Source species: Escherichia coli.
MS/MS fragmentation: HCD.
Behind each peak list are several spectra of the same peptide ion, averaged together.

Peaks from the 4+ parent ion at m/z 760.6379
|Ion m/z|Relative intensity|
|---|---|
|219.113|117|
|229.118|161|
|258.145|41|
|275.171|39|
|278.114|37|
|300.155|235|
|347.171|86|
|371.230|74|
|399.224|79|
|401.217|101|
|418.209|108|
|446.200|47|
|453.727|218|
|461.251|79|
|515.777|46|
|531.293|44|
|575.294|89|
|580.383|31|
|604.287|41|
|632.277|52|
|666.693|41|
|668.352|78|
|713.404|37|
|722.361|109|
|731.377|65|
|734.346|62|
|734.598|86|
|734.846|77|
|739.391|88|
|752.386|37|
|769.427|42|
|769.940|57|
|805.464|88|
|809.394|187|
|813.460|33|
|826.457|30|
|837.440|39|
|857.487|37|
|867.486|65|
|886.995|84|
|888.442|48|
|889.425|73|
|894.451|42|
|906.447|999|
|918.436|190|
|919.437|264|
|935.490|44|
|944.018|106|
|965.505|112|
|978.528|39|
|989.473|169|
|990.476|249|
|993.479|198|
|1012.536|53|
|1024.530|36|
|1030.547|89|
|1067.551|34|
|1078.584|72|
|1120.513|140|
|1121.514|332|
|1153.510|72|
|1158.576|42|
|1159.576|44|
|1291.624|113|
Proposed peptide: FAQAIHAKYPGKLLAYNC[Carbamidomethyl]SPSFNWQK (confidence 99%)
Elemental formula: C142H207N37O36S; Theoretical neutral mass: 3038.5225 Da; Intensity explained: 53%; From protein: Isocitrate lyase (aceA, P0A9G6); Location: 301-326; Species: Escherichia coli
Annotation:
- 275.171: y2
- 461.251: y3
- 575.294: y4
- 722.361: y5
- 809.394: y6
- 906.447: y7
- 453.727: y7++
- 993.479: y8
- 1153.510: y9
- 219.113: b2
- 347.171: b3
- 418.209: b4
- 531.293: b5
- 668.352: b6
- 739.391: b7
- 867.486: b8
- 1030.547: b9
- 515.777: b9++
- 713.404: b13++
- 769.940: b14++
- 805.464: b15++
- 886.995: b16++
- 944.018: b17++
- 1067.551: b19++
- 258.145: y2-NH3
- 888.442: y7-H2O
- 889.425: y7-NH3
- 1012.536: b9-H2O
- 278.114: internal-YN
- 446.200: internal-PSFN
- 580.383: internal-PGKLLA
- 632.277: internal-PSFNW